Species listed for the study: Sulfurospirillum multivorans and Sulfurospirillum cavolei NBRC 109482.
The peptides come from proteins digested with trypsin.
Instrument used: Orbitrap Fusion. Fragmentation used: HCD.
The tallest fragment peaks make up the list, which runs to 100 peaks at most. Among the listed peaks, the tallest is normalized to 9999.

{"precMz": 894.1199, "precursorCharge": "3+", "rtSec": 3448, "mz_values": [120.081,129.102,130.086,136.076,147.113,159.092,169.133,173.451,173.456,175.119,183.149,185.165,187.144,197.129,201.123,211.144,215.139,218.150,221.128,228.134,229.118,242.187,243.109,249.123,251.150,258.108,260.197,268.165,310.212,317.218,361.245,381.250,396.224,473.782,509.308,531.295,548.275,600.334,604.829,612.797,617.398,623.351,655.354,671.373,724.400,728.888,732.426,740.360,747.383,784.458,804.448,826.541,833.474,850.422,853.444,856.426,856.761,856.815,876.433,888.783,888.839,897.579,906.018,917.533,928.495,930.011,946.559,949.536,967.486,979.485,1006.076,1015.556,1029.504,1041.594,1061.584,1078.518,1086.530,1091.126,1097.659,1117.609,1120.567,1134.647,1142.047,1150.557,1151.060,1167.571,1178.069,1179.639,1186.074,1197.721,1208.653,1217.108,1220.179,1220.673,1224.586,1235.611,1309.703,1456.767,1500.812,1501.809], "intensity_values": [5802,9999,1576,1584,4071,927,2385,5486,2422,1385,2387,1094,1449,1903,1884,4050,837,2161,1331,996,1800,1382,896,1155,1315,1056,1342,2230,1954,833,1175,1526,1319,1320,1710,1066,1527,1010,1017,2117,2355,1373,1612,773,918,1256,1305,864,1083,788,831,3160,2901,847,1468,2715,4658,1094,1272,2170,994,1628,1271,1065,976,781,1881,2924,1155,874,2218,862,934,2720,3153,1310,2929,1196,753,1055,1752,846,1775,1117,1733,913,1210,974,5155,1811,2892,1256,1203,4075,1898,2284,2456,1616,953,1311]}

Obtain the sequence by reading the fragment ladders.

The precursor is at m/z 894.1199, its charge is 3+, and its neutral mass is 2679.338 Da.

y series, C-terminal end first, starting from the mass of water plus a proton (19.018):
y1 147.113: +128.095 = K
y2 260.197: +113.084 = L/I
y3 361.245: +101.048 = T
y5 617.398: +256.153 = a gap that may be K + Q (this step gives no order)
y6 732.426: +115.028 = D
y7 833.474: +101.048 = T
y8 946.559: +113.085 = L/I
y9 1061.584: +115.025 = D
y10 1208.653: +147.069 = F
y11 1309.703: +101.050 = T
y12 1456.767: +147.064 = F
Last y ion to whole peptide (MH+): 1223.58 = a gap that this step does not resolve

The b-ion series, read from the N-terminus, with a start of 1.007 (one proton):
b2 211.144: +210.137 = a gap that may be L/I + P (this step gives no order)
b3 310.212: +99.068 = V
b4 381.250: +71.038 = A
b5 509.308: +128.058 = Q
b6 623.351: +114.043 = N
b7 724.400: +101.049 = T
b8 853.444: +129.044 = E
b9 967.486: +114.042 = N
b11 1224.586: +257.100 = a gap that may be A + W, or C(+57.02) + P, or E + Q (this step gives no order)

Putting the steps together: <gap 210.137>VAQNTEN<gap 257.100>FTFDLTD<gap 256.153>TLK. This is not a full sequence. Leu and Ile weigh the same, so both are written L.

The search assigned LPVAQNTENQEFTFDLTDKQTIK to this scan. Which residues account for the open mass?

Gap 210.137 -> LP (210.137)
Gap 257.100 -> QE (257.101)
Gap 256.153 -> KQ (256.154)
The whole peptide comes to 2679.339 Da, against 2679.338 measured.

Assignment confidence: highly likely
Other possibilities: PLVAQNTENQEFTFDLTDKQTIK (less likely)
Interpreted peaks (top candidate): 129.102 y1-H2O | 120.081 imm. F | 1186.074 y20(2+) | 856.761 y22(3+) isotope | 147.113 y1 | 211.144 b2 | 1061.584 y9 | 1086.530 y18(2+) | 833.474 y7 | 1208.653 y10 | 856.426 y22(3+) | 1309.703 y11 | 183.149 a2 | 617.398 y5 | 1235.611 y21(2+) | 268.165 int PVA | 310.212 b3 | 1224.586 b11 | 946.559 y8 | 1142.047 y19-NH3(2+) | 1151.060 y19(2+) isotope | 509.308 b5 | 1456.767 y12 | 655.354 y11(2+) | 130.086 y1-NH3 | 381.250 b4 | 853.444 b8 | 242.187 y2-H2O | 623.351 b6 | 260.197 y2 | 473.782 y8(2+) | 396.224 int PVAQ | 1078.518 b10-NH3 | 732.426 y6 | 728.888 y12(2+) | 361.245 y3 | 967.486 b9 | 1150.557 y19(2+) | 531.295 y9(2+) | 604.829 y10(2+) | 1029.504 y17(2+) | 724.400 b7